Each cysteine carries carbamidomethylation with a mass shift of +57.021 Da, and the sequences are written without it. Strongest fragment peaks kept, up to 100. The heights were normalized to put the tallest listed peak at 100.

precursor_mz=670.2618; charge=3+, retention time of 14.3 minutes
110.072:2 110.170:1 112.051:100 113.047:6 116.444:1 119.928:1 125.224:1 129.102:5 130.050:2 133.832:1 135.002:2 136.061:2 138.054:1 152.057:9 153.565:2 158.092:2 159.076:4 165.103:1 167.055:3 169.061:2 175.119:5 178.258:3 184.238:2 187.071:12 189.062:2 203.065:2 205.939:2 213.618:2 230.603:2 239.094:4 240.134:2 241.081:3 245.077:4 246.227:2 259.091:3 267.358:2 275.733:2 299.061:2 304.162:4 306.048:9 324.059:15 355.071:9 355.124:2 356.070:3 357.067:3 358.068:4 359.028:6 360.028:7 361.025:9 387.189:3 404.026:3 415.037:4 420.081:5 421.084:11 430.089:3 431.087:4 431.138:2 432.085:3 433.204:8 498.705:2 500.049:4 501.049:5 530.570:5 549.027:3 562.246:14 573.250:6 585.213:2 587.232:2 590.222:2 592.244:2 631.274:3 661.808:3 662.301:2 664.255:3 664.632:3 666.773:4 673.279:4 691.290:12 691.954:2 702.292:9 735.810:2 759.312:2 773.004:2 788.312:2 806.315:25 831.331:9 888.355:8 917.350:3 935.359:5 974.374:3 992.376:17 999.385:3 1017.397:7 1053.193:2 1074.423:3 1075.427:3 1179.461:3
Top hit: KEEGEEEGEGEDEEEER
Est. probability: 99%
Modified residues: none | Elemental formula: C77H117N21O42 | Precursor error: -1.5 ppm | Share of listed intensity explained: 31% | Cleavages seen: 13 of 16 | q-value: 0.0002 | Measured neutral mass: 2007.764 Da | Residues the ladder does not order: K1-E3, G4-E5
Fragment ions: y(1) 175.119 | y(2) 304.162 | y(3) 433.204 | y(4) 562.246 | y(5) 691.290 | y(6) 806.315 | y(7) 935.359 | y(8) 992.376 | b(3) 387.189 | b(5) 573.250 | b(6) 702.292 | b(7) 831.331 | b(8) 888.355 | b(9) 1017.397 | b(10) 1074.423 | y(1)-NH3 158.092 | y(5)-H2O 673.279 | y(6)-H2O 788.312 | y(7)-H2O 917.350 | y(8)-H2O 974.374 | b(2)-H2O 240.134 | b(9)-H2O 999.385 | precursor-H2O^3 664.255 | internal-EGED 431.138 | b(10) 13C 1075.427

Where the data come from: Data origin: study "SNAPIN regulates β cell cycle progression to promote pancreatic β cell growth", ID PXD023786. Sample organism: Mus musculus. Experimental condition: strain: Min6; material: pancreatic beta cell line cells; treatment: anti-Flag pull-down; extract: Flag immunoprecipitation eluate. Enzymatic digestion was performed using trypsin. Mass spectrometer Orbitrap Fusion Lumos, fragmentation HCD.